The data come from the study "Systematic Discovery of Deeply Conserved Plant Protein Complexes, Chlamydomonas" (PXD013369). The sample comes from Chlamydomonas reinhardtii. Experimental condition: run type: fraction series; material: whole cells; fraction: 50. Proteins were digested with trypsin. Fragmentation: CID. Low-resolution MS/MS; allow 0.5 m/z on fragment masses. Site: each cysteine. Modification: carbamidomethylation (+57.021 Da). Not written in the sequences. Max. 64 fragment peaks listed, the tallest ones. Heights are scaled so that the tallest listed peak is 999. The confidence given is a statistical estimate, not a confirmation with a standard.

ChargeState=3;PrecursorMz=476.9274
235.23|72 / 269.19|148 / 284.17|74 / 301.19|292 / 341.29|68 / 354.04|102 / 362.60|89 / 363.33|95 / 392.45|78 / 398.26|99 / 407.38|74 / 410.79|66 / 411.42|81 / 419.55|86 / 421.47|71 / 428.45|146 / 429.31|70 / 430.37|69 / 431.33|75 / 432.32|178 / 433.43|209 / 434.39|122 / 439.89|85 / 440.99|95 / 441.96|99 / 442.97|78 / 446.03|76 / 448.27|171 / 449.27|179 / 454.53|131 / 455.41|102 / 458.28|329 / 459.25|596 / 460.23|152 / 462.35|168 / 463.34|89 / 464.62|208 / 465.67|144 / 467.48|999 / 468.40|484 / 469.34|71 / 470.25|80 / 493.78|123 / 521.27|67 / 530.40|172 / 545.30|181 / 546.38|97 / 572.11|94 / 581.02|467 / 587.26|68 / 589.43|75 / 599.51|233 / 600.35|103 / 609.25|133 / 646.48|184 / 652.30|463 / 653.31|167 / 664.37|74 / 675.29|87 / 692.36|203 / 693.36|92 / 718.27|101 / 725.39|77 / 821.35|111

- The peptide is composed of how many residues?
  It has 12 residues.

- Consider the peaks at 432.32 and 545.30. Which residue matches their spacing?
  The observed gap, 112.98, agrees with the residue mass of leucine or isoleucine (L/I), 113.08.

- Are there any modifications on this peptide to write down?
  No, none.

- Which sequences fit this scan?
  HMPQDKFIIATK (high, 99%)

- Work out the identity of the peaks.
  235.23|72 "?" / 269.19|148 "b2" / 284.17|74 "?" / 301.19|292 "y3-H2O" / 341.29|68 "?" / 354.04|102 "?" / 362.60|89 "?" / 363.33|95 "?" / 392.45|78 "?" / 398.26|99 "?" / 407.38|74 "?" / 410.79|66 "y7++" / 411.42|81 "?" / 419.55|86 "?" / 421.47|71 "?" / 428.45|146 "?" / 429.31|70 "?" / 430.37|69 "?" / 431.33|75 "?" / 432.32|178 "y4" / 433.43|209 "?" / 434.39|122 "?" / 439.89|85 "?" / 440.99|95 "?" / 441.96|99 "?" / 442.97|78 "?" / 446.03|76 "?" / 448.27|171 "?" / 449.27|179 "?" / 454.53|131 "?" / 455.41|102 "?" / 458.28|329 "?" / 459.25|596 "?" / 460.23|152 "?" / 462.35|168 "?" / 463.34|89 "?" / 464.62|208 "?" / 465.67|144 "?" / 467.48|999 "?" / 468.40|484 "?" / 469.34|71 "?" / 470.25|80 "?" / 493.78|123 "?" / 521.27|67 "?" / 530.40|172 "?" / 545.30|181 "y5" / 546.38|97 "?" / 572.11|94 "?" / 581.02|467 "y10++" / 587.26|68 "?" / 589.43|75 "?" / 599.51|233 "?" / 600.35|103 "?" / 609.25|133 "b5" / 646.48|184 "y11++" / 652.30|463 "?" / 653.31|167 "?" / 664.37|74 "?" / 675.29|87 "?" / 692.36|203 "y6" / 693.36|92 "y6 13C" / 718.27|101 "?" / 725.39|77 "?" / 821.35|111 "?"

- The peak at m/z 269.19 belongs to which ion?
  That peak, m/z 269.19, is b2: the first 2 residues (HM), charge 1+.